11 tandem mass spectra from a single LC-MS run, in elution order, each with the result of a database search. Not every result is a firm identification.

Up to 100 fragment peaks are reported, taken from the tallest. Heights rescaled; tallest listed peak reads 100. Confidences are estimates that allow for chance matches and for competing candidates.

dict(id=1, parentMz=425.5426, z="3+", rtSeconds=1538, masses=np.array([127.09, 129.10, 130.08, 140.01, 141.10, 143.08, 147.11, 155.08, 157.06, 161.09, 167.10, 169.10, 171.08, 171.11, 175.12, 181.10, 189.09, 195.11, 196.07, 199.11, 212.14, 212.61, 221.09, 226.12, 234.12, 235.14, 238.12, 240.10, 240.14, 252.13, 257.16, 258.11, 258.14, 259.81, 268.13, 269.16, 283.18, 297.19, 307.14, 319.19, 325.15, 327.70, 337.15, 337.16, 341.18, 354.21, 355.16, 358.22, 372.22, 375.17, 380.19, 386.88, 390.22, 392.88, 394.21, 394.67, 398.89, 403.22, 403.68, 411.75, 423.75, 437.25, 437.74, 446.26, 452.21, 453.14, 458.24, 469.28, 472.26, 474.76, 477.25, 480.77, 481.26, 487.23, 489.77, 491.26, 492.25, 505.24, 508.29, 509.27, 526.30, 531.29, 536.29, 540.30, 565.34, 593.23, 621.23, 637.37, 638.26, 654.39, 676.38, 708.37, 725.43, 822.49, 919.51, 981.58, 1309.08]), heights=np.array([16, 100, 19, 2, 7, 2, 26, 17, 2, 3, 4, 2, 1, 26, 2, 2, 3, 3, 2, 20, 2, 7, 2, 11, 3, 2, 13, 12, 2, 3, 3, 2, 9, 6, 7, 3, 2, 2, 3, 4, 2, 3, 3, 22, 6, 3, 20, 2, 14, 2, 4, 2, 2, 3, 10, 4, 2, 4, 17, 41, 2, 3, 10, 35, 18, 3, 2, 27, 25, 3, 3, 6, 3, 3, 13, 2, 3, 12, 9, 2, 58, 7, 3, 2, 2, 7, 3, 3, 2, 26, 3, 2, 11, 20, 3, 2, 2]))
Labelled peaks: y_1 +K (147.11); y_3 +PQ (372.22); y_4 +P (469.28); y_4(2+) (235.14); y_5 +G (526.30); y_6 +K (654.39); y_6(2+) (327.70); y_7 +A (725.43); y_8 +P (822.49); y_8(2+) (411.75); b_2 +PT (199.11); b_4 +SS(+79.97) (453.14); b_6 +PA (621.23); b_7(2+) +K (375.17); b_8(2+) +G (403.68); b_9(2+) +P (452.21); y_1-18 (129.10); y_1-17 (130.08); y_2-18 (257.16); y_5-17 (509.27); y_6-17 (637.37); y_6-17(2+) (319.19); y_9-98(2+) (446.26); y_10-98(2+) (489.77); y_11-98(2+) (540.30); b_2-18 (181.10); b_3-18 (268.13); b_4-98 (355.16); b_8-98 (708.37); b_8-18(2+) (394.67); a_2 (171.11); a_3 (258.14); a_6 (593.23); precursor-98(3+) (392.88); int. GP-28 (127.09); int. PA-28 (141.10); int. GP (155.08); int. TS-28 (161.09); int. PA (169.10); int. TS-18 (171.08); int. TS (189.09); int. PP (195.11); int. PQ (226.12); int. GPP (252.13); int. KGP (283.18); int. PAK (297.19); int. GPPQ (380.19)
Likeliest peptide: PTSS(+79.97)PAKGPPQK
Assignment confidence: 0.90
Runners-up: PTS(+79.97)SPAKGPPQK, probability 0.05
Precursor mass error: -0.6 ppm
Backbone bonds with an ion: 8 of 11
Protein match: Treacle protein (TCOF1, Q13428)
Measured neutral mass: 1273.606 Da

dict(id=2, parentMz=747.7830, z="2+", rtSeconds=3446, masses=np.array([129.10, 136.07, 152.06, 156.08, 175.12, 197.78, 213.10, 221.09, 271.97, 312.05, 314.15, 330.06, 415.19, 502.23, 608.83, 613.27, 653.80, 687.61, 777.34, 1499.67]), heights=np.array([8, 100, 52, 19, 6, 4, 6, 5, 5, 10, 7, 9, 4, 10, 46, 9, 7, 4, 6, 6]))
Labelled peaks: y_1 +H (156.08); y_2 +G (213.10); y_3 +T (314.15); y_4 +T (415.19); y_5 +S (502.23); b_2 +YG (221.09)
Likeliest peptide: YGDGGS(+79.97)TFQSTTGH
Assignment confidence: 0.75
Runners-up: YGDGGST(+79.97)FQSTTGH, probability 0.25
Protein match: Heterogeneous nuclear ribonucleoprotein H (HNRNPH1, P31943)
Measured neutral mass: 1493.551 Da

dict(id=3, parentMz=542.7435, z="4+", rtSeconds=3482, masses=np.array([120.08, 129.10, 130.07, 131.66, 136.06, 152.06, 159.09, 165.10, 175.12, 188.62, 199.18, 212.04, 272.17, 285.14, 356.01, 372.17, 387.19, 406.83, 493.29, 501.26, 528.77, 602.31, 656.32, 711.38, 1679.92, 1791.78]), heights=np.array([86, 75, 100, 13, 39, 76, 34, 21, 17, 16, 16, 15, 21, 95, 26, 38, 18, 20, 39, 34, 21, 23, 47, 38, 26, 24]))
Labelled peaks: y_4 (501.26); y_5 +T (602.31); y_9(2+) (528.77); b_2 +FH (285.14); b_3 +S (372.17); y_1-18 (129.10); y_2-17(2+) (130.07); y_3-17 (387.19); y_11-98(2+) (656.32); imm(F) (120.08); imm(W) (159.09)
Likeliest peptide: FHSPSTTWS(+79.97)PNKDTPQEK at M+1
Assignment confidence: 0.85
Backbone bonds with an ion: 5 of 17
Protein match: Protein SCAF11 (SCAF11, Q99590)
Measured neutral mass: 2166.945 Da (M+1 peak)

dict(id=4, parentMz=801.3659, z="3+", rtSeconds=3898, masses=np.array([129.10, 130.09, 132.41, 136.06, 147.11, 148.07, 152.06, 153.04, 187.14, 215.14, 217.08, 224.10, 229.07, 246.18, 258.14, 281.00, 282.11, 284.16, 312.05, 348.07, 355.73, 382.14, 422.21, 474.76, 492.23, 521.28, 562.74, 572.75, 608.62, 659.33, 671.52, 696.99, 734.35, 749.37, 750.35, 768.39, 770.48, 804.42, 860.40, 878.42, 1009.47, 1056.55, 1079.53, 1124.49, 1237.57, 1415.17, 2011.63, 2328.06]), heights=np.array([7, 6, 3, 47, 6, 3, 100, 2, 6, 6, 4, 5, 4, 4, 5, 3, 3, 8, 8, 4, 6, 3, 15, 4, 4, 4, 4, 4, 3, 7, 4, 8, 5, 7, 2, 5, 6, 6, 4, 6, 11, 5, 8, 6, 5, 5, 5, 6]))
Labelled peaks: y_1 +K (147.11); y_4 +SEE (492.23); y_6 +KE (749.37); y_7 +E (878.42); y_8 +M (1009.47); y_9 +D (1124.49); y_9(2+) (562.74); y_10 +L (1237.57); b_2 +TL (215.14); b_3 +S(+79.97) (382.14); y_1-18 (129.10); y_1-17 (130.09); y_2-18 (258.14); y_7-18 (860.40); b_3-98 (284.16); a_2 (187.14); precursor-98(3+) (768.39)
Likeliest peptide: TLS(+79.97)PGKENVSALDMEKESEEK at M+1
Assignment confidence: 0.85
Backbone bonds with an ion: 9 of 20
Protein match: Pinin (PNN, Q9H307)
Measured neutral mass: 2401.076 Da (M+1 peak)

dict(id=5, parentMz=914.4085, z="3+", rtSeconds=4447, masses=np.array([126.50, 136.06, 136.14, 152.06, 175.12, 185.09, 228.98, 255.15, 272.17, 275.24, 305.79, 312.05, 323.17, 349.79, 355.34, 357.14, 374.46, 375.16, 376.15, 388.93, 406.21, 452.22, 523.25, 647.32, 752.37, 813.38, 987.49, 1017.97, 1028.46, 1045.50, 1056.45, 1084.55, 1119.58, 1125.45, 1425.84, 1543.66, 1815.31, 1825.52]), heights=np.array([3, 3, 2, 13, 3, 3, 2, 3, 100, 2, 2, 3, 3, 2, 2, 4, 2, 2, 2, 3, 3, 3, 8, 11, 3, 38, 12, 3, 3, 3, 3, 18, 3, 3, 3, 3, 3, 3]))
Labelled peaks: y_1 +R (175.12); y_2 +P (272.17); y_5 +PYD (647.32); y_9 (987.49); y_10 +P (1084.55); b_4 (323.17); b_5 +E (452.22); b_6 +A (523.25); b_11 (1056.45); y_2-17 (255.15); b_12-98 (1045.50); b_12-18 (1125.45); int. SP (185.09); int. PSGD (357.14); int. PYD (376.15)
Likeliest peptide: PGPAEAPS(+79.97)PTASPSGDASPPATAPYDPR
Assignment confidence: 0.75
Runners-up: PGPAEAPSPT(+79.97)ASPSGDASPPATAPYDPR, probability 0.05
Measured neutral mass: 2740.204 Da

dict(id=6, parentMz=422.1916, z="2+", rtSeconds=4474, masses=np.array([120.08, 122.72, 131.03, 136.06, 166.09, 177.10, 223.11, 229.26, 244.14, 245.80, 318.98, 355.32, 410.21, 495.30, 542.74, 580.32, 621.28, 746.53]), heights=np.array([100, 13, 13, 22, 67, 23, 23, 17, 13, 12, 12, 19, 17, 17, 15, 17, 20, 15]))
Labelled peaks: y_1 +F (166.09); y_2 +G (223.11); b_2 +SR (244.14); b_5 +S(+79.97)PL (621.28); b_4-98 (410.21); b_6-98 (580.32); imm(F) (120.08)
Likeliest peptide: SRS(+79.97)PLGF
Assignment confidence: 0.95
Precursor mass error: -0.1 ppm
Backbone bonds with an ion: 3 of 6
Protein match: RNA-binding protein 12B (RBM12B, Q8IXT5)
Measured neutral mass: 842.369 Da

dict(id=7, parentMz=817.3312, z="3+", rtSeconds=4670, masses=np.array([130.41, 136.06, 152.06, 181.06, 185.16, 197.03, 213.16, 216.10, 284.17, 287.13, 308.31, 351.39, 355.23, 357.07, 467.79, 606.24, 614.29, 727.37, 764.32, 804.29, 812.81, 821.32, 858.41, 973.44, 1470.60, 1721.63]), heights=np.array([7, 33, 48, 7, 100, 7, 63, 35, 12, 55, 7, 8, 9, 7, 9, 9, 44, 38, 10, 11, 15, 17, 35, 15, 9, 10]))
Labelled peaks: y_2 +HK (284.17); y_5 +NSE (614.29); y_6 +L (727.37); y_7 +M (858.41); y_8 +D (973.44); b_2 +VL (213.16); a_2 (185.16); int. SQ (216.10); int. SQA (287.13)
Likeliest peptide: VLSQALNGDS(+79.97)DS(+79.97)EDMLNSEHK at M+1
Assignment confidence: 0.35
Runners-up: VLS(+79.97)QALNGDS(+79.97)DSEDMLNSEHK at M+1, probability 0.30; VLS(+79.97)QALNGDSDS(+79.97)EDMLNSEHK at M+1, probability 0.20
Protein match: Bromodomain and WD repeat-containing protein 1 (BRWD1, Q9NSI6)
Measured neutral mass: 2448.972 Da (M+1 peak)

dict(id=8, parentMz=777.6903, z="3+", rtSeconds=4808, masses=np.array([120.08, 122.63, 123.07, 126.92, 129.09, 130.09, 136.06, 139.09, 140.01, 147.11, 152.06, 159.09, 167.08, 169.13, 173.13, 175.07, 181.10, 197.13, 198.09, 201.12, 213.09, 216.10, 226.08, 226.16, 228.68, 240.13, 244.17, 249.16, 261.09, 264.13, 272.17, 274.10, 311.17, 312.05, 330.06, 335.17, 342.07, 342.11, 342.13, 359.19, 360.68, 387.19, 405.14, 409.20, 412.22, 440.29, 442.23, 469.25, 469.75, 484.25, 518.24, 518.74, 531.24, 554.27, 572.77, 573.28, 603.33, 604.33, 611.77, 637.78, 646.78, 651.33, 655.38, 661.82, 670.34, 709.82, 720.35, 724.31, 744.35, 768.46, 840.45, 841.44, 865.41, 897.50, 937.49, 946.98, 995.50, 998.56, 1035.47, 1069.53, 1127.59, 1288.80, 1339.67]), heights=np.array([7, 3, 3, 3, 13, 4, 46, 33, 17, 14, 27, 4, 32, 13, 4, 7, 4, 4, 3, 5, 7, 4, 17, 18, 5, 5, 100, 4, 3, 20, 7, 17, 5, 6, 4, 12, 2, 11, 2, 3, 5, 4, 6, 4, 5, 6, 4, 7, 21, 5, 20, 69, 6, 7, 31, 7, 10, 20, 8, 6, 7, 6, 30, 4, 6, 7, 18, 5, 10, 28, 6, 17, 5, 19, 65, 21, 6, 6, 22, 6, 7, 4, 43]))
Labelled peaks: y_1 +K (147.11); y_2 +P (244.17); y_4 +PV (440.29); y_6 +TN (655.38); y_7 +I (768.46); y_8 +E (897.50); y_9 +T (998.56); y_10 +E (1127.59); y_12 +PD (1339.67); y_12(2+) (670.34); y_17(2+) (946.98); y_18(2+) +P (995.50); b_2 +SS (175.07); b_3 +S(+79.97) (342.07); y_1-17 (130.09); y_2-18 (226.16); y_12-17(2+) (661.82); int. NPV (311.17); int. PDE (342.13); int. TNPV (412.22); imm(F) (120.08)
Likeliest peptide: SSS(+79.97)PPATHFPDETEITNPVPK
Assignment confidence: 0.90
Runners-up: S(+79.97)SSPPATHFPDETEITNPVPK, probability 0.05
Precursor mass error: +1.0 ppm
Backbone bonds with an ion: 12 of 20
Protein match: DNA topoisomerase 2-alpha (TOP2A, P11388)
Measured neutral mass: 2330.049 Da

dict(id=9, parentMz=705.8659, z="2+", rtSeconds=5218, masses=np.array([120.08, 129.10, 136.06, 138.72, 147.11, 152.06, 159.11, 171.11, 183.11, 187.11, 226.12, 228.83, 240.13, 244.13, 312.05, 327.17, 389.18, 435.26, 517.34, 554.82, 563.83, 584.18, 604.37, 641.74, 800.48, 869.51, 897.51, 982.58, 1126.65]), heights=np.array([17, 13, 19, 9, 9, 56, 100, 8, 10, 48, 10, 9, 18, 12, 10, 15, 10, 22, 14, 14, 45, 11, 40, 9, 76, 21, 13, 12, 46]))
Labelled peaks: y_1 +K (147.11); y_5 (517.34); y_6 +S (604.37); y_8 +PV (800.48); b_2 +SV (187.11); b_3 +G (244.13); y_1-18 (129.10); y_9-98 (869.51); y_9-98(2+) (435.26); y_10-98 (982.58); y_12-98 (1126.65); y_12-98(2+) (563.83); b_3-18 (226.12); a_2 (159.11)
Likeliest peptide: SVGSLS(+79.97)PVSASVLK
Assignment confidence: 0.95
Precursor mass error: +0.4 ppm
Backbone bonds with an ion: 6 of 13
Protein match: Protein DBF4 homolog A (DBF4, Q9UBU7)
Measured neutral mass: 1409.717 Da

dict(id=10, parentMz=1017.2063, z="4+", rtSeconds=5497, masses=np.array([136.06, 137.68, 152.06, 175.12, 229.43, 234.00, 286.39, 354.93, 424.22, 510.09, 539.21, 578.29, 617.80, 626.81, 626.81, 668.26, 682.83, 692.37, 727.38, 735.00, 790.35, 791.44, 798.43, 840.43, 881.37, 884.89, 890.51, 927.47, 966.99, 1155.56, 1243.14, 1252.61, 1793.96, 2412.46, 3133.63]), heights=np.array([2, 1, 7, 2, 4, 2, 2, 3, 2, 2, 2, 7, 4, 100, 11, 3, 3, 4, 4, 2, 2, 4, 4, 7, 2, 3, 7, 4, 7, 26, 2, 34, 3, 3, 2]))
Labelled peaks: y_1 +R (175.12); y_6 (727.38); y_7 +A (798.43); y_8 +E (927.47); y_10 +PM (1155.56); y_10(2+) (578.29); y_11 +P (1252.61); y_11(2+) (626.81); y_11-18(2+) (617.80); b_7-98 (790.35); b_15-98(2+) (840.43); b_18-98(2+) (966.99)
Likeliest peptide: NS(+79.97)PVTKT(+79.97)PPRDLPTIPGVTS(+79.97)PSSDEPPMEASQSHLR
Assignment confidence: 0.30
Runners-up: NS(+79.97)PVTKT(+79.97)PPRDLPTIPGVTSPSS(+79.97)DEPPMEASQSHLR, probability 0.10; NS(+79.97)PVTKT(+79.97)PPRDLPTIPGVTSPS(+79.97)SDEPPMEASQSHLR, probability 0.10; NS(+79.97)PVT(+79.97)KTPPRDLPTIPGVTS(+79.97)PSSDEPPMEASQSHLR, probability 0.10
Measured neutral mass: 4064.796 Da

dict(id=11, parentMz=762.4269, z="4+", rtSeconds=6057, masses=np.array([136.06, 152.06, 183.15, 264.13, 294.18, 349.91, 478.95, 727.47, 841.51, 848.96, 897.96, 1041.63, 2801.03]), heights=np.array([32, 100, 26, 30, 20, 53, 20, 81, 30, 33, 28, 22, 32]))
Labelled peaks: y_7 (727.47); y_8 +N (841.51); y_10 +TV (1041.63); b_16(2+) (897.96); b_3-98 (264.13); b_16-98(2+) (848.96)
Likeliest peptide: S(+79.97)PPLKPIQPKPTIMGEPITVNPALVSLK at M+1
Assignment confidence: 0.60
Measured neutral mass: 3045.678 Da (M+1 peak)

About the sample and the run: Taxonomy: Homo sapiens. The study asks how bone marrow adipocytes change the signalling of acute lymphoblastic leukaemia cells. Nalm-6 cells were co-cultured with 3T3-L1 adipocytes or pre-adipocytes for 24 or 72 h, then profiled by label-free phosphoproteomics. There were two biological replicates per condition, each injected twice. Sample details: strain: Nalm-6; material: leukaemia cells isolated from co-culture; health: acute lymphoblastic leukaemia; medium: RPMI 1640 with 10% FBS; extract: phosphopeptides (TiO2 enrichment). The proteins underwent trypsin digestion. What were the spectra measured on? Q Exactive.